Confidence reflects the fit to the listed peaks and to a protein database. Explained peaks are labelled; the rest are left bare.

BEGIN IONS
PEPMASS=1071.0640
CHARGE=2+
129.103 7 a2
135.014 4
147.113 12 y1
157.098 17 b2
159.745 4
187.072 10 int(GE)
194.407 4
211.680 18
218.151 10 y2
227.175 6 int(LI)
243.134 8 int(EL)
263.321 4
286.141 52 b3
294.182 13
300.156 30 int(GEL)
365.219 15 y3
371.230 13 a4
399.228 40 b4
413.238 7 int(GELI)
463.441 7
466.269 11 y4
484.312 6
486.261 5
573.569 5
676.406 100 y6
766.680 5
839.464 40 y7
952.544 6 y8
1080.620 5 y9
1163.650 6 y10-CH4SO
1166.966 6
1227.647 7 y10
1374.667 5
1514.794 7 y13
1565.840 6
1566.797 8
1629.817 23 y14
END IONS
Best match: VGELIDSSIM[+15.9949]QLYPLTFAK (99%)
Formula: C98H157N21O30S | Monoisotopic mass: 2140.1126 Da | Explained intensity: 81% | Bond coverage: 14 of 18 | Neutral mass: 2140.113 Da | Order not shown by the fragments: V1-G2, S7-I9, P14-L15

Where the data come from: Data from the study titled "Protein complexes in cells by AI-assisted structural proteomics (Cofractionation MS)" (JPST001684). organism=Bacillus subtilis subsp. subtilis str. 168. Recorded for this sample: strain: 168. Proteolysis was carried out with trypsin. The peptides were measured on Q Exactive.